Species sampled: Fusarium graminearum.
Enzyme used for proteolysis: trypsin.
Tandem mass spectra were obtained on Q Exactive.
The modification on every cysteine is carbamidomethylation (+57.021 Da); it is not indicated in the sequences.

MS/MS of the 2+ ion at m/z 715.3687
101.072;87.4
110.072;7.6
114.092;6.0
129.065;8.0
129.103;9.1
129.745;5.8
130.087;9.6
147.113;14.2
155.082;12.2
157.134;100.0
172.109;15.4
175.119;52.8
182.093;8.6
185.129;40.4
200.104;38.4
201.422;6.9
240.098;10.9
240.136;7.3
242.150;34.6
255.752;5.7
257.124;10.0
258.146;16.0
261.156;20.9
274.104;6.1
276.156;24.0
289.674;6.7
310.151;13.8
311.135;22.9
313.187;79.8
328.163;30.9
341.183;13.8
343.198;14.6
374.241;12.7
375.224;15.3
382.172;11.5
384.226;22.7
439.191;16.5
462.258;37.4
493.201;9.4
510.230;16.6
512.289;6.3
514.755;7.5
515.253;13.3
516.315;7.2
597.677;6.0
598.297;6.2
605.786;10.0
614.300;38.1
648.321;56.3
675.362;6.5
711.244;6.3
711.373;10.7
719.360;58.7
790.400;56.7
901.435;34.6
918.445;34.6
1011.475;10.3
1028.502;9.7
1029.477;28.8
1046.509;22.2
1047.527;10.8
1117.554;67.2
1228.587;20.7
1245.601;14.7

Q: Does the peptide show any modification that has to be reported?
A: No, nothing to report.

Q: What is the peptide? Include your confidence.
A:
  AIQAQQAAGESVEK, very high

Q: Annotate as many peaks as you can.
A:
a2	157.134
imm Q	101.072
b3	313.187
y11	1117.554
y7	719.360
y8	790.400
y6	648.321
b2	185.129
int(QA)	200.104
y12-H2O^2	614.300
y4	462.258
int(IQ)	242.150
y9-NH3	901.435
y9	918.445
int(QAQ)	328.163
y10-NH3	1029.477
y2	276.156
b4	384.226
y10	1046.509
y12-NH3	1228.587
y2-H2O	258.146
int(QA-CO)	172.109
y3	375.224
y12	1245.601
y1	147.113
y10-NH3^2	515.253
b7	711.373
int(QQ)	257.124
y10-H2O	1028.502
y1-NH3	130.087
y1-H2O	129.103
int(AG)	129.065
y10-H2O^2	514.755
b5	512.289
int(GES)	274.104